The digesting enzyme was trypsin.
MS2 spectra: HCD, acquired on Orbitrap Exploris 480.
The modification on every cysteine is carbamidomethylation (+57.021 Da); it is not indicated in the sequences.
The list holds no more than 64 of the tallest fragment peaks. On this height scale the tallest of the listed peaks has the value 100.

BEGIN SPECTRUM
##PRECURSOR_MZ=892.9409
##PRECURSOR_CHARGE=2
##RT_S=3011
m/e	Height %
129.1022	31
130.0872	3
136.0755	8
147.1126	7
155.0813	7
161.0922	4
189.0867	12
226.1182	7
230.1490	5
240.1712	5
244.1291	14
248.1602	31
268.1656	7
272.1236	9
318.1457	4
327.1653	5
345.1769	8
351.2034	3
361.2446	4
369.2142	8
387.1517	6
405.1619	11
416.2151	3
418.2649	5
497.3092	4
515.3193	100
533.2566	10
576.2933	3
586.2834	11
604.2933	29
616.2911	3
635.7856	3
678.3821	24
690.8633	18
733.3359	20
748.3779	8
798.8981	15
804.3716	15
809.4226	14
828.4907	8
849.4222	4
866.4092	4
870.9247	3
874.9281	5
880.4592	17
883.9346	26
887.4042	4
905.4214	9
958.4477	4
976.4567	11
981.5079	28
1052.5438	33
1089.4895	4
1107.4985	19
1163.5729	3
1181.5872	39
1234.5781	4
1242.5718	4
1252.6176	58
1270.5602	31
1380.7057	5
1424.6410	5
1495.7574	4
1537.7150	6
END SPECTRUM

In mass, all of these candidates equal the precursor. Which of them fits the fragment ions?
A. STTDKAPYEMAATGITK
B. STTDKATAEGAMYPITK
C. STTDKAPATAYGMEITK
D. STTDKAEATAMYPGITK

D, which is STTDKAEATAMYPGITK. The number of matched b and y ions is 18 for A, 19 for B, 17 for C and 30 for D.

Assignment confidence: secure
Assignments: 147.1126 = y1; 248.1602 = y2; 361.2446 = y3; 418.2649 = y4; 515.3193 = y5; 678.3821 = y6; 809.4226 = y7; 880.4592 = y8; 981.5079 = y9; 1052.5438 = y10; 1181.5872 = y11; 1252.6176 = y12; 690.8633 = y13^2+; 1495.7574 = y14; 748.3779 = y14^2+; 798.8981 = y15^2+; 849.4222 = y16^2+; 189.0867 = b2; 405.1619 = b4; 533.2566 = b5; 604.2933 = b6; 733.3359 = b7; 804.3716 = b8; 905.4214 = b9; 976.4567 = b10; 1107.4985 = b11; 1270.5602 = b12; 635.7856 = b12^2+; 1424.6410 = b14; 1537.7150 = b15; 129.1022 = y1-H2O; 130.0872 = y1-NH3; 230.1490 = y2-H2O; 497.3092 = y5-H2O; 1163.5729 = y11-H2O; 272.1236 = b3-H2O; 387.1517 = b4-H2O; 586.2834 = b6-H2O; 887.4042 = b9-H2O; 958.4477 = b10-H2O; 1089.4895 = b11-H2O; 161.0922 = a2; 1242.5718 = a12; 883.9346 = precursor-H2O^2+; 155.0813 = int PG; 244.1291 = int DK; 268.1656 = int PGI; 318.1457 = int YPG; 327.1653 = int TDK-H2O; 345.1769 = int TDK; 369.2142 = int PGIT; 416.2151 = int TDKA; 136.0755 = imm(Y)